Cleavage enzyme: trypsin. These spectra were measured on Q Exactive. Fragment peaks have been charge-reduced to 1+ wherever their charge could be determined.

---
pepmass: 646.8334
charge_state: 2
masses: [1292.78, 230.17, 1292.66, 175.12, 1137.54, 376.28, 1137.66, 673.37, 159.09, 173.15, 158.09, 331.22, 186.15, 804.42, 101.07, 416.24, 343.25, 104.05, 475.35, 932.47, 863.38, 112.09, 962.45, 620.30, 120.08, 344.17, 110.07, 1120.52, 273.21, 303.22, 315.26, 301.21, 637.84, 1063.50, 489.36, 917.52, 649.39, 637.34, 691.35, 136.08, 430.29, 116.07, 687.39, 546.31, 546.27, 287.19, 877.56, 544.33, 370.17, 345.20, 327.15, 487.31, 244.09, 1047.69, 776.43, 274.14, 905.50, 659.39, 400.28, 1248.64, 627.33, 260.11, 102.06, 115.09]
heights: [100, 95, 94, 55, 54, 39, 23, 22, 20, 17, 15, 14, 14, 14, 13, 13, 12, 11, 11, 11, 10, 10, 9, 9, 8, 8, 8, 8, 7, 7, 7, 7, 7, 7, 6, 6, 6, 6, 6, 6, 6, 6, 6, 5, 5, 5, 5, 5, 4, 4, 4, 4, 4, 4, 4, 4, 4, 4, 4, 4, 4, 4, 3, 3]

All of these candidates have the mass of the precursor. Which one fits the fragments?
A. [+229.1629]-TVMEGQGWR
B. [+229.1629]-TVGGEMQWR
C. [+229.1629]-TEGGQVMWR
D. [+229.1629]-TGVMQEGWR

Candidate B: [+229.1629]-TVGGEMQWR. Count the b and y ions that match: 7 for A, 11 for B, 4 for C and 5 for D.

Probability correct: 0.99
Annotated peaks: 101.07 [imm(Q)] | 102.06 [imm(E)] | 104.05 [imm(M)] | 112.09 [imm(R-NH3)] | 158.09 [y1-NH3] | 159.09 [imm(W)] | 175.12 [y1] | 230.17 [whole tag] | 244.09 [int. GGE] | 303.22 [a1] | 331.22 [b1] | 344.17 [y2-NH3] | 430.29 [b2] | 487.31 [b3] | 544.33 [b4] | 620.30 [y4] | 637.84 [p-H2O++] | 673.37 [b5] | 804.42 [b6] | 863.38 [y7] | 932.47 [b7] | 962.45 [y8] | 1292.66 [p]